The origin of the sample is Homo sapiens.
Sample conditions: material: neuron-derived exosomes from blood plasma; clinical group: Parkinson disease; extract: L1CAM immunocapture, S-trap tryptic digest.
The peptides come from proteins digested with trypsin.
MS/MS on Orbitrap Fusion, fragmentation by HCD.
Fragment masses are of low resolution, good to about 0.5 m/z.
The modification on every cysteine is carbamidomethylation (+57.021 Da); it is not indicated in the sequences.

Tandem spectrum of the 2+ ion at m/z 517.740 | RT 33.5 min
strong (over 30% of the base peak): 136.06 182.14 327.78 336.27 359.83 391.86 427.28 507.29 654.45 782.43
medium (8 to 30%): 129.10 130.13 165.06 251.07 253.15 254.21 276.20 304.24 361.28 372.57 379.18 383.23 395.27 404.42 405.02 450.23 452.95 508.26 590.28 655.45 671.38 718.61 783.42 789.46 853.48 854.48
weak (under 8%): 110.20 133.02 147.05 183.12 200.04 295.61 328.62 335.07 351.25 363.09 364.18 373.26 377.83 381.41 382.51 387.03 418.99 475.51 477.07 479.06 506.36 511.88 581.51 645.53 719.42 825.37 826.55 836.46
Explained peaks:
y1 +Y	182.14
y2 +A	253.15
b2 +HL	251.07
b3 +Q	379.18
b4 +A	450.23
b5 +G	507.29
b6 +M[Oxidation]	654.45
b6^2	327.78
b7 +Q	782.43
b7^2	391.86
b8 +A	853.48
b8^2	427.28
y1-17	165.06
b3-18	361.28
b8-17	836.46
a3	351.25
imm Y	136.06
b5 iso1	508.26
b6 iso1	655.45
b7 iso1	783.42
b8 iso1	854.48
Candidate: HLQAGM[Oxidation]QAY
Estimated confidence: 0.99
Mods: oxidation on M6 | Intensity explained: 58% | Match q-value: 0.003 | Cleavage: one end was not made by the enzyme | Order taken from the database: H1-L2